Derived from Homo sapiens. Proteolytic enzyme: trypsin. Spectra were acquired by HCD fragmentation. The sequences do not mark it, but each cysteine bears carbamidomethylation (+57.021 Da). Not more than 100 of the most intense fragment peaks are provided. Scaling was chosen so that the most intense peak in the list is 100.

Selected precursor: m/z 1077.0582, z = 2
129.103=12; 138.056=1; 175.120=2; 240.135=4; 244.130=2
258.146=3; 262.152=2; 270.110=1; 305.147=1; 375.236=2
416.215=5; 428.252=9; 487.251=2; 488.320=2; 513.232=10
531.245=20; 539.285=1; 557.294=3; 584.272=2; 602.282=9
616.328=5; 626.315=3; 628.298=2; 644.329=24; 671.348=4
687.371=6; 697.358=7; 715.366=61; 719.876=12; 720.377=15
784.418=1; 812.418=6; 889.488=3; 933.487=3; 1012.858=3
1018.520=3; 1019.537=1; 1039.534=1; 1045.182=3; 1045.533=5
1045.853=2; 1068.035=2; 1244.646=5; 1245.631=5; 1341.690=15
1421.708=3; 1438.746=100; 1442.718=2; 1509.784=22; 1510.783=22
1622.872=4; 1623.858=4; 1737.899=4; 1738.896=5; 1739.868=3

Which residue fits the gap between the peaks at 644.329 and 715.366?
The gap is 71.037, which matches alanine (A), residue mass 71.037.

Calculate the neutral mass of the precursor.
2152.102 Da, the result of (m/z minus 1.00728) times 2.

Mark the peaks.
y1 175.120
y2 262.152
y3 375.236
y4 488.320
y7 889.488
y10 1244.646
y11 1341.690
y11++ 671.348
y12 1438.746
y12++ 719.876
y13 1509.784
y14 1622.872
y15 1737.899
y16++ 933.487
b4 416.215
b5 531.245
b6 644.329
b7 715.366
b8 812.418
y12-NH3 1421.708
b3-H2O 270.110
b5-H2O 513.232
b6-H2O 626.315
b7-H2O 697.358
a7 687.371
a8 784.418
p-H2O++ 1068.035
int EK-H2O 240.135
int KD 244.130
int EK 258.146
int KDIA 428.252
y12++ 13C 720.377
y13 13C 1510.783
y15 13C 1738.896

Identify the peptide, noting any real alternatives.
ASEKDIAPPPEECLQLLSR (0.99)

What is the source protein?
Nuclear pore complex protein Nup88 (NUP88, Q99567), residues 549 to 567.

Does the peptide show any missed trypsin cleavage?
Uncut after K4; total 1.

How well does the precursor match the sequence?
Taking 1077.0490 as the calculated m/z, the error equals +8.6 ppm.